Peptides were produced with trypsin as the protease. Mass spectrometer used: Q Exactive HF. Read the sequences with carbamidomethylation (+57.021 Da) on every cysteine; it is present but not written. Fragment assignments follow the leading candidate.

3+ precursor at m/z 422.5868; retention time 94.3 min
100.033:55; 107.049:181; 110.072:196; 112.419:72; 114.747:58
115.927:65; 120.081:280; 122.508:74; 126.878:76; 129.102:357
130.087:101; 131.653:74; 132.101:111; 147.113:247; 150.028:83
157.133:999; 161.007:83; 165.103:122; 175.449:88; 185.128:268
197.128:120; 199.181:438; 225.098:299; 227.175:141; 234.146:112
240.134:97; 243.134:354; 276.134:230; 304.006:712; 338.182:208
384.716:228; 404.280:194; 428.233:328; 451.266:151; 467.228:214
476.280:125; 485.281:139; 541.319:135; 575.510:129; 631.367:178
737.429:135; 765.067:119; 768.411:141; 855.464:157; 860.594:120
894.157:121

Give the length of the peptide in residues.
11 residues.

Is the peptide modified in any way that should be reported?
Negative.

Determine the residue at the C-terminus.
Leucine or isoleucine, written L/I.

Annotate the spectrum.
132.101,y1+
631.367,y5+
384.716,y6++
855.464,y7+
428.233,y7++
541.319,y9++
185.128,b2+
243.134,y2-H2O+
157.133,a2+
338.182,internal LSH
451.266,internal LLSH
467.228,internal SHLE
110.072,Imm-H

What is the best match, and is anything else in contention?
1) ALLLSHLEKEL, very strong

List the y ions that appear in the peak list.
y1, y5, y6, y7 and y9.

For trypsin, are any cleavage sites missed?
Missed cleavage count: 1; located after K9.

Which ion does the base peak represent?
m/z: 157.133 | Ion: a2+ | Description: the first 2 residues (AL), charge 1+, minus CO

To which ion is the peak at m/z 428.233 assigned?
The ion y7++ accounts for m/z 428.233: the last 7 residues (SHLEKEL), charge 2+.